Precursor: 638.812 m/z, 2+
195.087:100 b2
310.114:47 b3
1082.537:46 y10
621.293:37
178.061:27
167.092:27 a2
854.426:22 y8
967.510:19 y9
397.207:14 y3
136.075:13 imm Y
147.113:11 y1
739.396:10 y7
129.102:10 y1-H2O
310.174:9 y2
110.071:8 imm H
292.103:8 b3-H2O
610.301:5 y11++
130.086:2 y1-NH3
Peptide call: GHDIDATGLSYK
Confidence: 99%
Modified residues: none
Formula: C55H85N15O20
Theoretical neutral mass: 1275.6095 Da
Bonds covered: 8 of 11
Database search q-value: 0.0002
Source protein: DNA topoisomerase 4 subunit A (parC, Q88DB5)
Stretches of unproven order: A6-L9

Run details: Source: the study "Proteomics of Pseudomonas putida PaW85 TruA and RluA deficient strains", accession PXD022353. In terms of species, the sample is from Pseudomonas putida KT2440. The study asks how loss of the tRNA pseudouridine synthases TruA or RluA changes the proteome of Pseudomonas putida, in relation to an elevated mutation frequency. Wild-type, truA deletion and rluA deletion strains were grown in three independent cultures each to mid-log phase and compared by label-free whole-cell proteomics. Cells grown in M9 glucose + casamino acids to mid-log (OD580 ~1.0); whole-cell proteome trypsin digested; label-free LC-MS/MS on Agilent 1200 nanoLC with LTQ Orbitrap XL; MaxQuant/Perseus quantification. Sample conditions: strain: PaW85 (KT2440 isogenic); material: whole cells; genotype: truA deletion; medium: M9 glucose + casamino acids; time: mid-log phase. Digestion of the proteins employed trypsin. Instrument used: LTQ Orbitrap XL.